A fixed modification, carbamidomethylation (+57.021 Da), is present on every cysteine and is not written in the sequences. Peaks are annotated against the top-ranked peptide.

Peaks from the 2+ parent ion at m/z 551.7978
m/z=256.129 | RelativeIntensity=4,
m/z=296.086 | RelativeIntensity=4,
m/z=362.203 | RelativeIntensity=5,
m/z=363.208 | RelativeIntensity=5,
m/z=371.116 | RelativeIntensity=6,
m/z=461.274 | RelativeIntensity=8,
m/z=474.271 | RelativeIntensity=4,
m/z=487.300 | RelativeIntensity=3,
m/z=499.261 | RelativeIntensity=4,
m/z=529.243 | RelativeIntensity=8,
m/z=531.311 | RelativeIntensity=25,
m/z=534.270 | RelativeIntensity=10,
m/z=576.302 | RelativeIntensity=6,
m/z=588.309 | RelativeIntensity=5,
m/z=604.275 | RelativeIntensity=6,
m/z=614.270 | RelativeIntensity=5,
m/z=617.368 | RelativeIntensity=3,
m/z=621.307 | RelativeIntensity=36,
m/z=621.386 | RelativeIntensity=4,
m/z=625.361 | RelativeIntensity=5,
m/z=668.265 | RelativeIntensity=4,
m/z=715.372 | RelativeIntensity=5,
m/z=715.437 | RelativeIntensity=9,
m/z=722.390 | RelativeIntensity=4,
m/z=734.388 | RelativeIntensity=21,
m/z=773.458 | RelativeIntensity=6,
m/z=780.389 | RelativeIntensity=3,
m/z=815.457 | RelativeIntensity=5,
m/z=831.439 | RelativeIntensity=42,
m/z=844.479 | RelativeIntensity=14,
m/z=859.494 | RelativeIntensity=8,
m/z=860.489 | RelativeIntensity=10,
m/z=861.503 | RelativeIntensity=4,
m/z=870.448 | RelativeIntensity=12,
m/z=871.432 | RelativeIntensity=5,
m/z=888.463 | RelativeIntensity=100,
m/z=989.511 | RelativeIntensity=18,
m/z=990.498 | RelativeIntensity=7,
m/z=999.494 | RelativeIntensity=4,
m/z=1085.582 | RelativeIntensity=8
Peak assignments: 362.203 y3, 461.274 y4, 621.307 y5, 734.388 y6, 831.439 y7, 888.463 y8, 989.511 y9, 604.275 y5-NH3, 870.448 y8-H2O, 871.432 y8-NH3, 256.129 internal TGP
ID: ITGPICVNTK (almost certain, 99%)
Mods: only the fixed ones | Monoisotopic mass: 1101.5852 Da | Intensity explained: 57% | Bond coverage: 7 of 9

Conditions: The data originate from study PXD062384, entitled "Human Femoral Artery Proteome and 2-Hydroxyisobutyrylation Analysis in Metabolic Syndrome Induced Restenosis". The sample was taken from Homo sapiens. Proteolysis was carried out with trypsin. The instrument used was timsTOF Pro. Note that fragments of known charge are reported as if singly charged.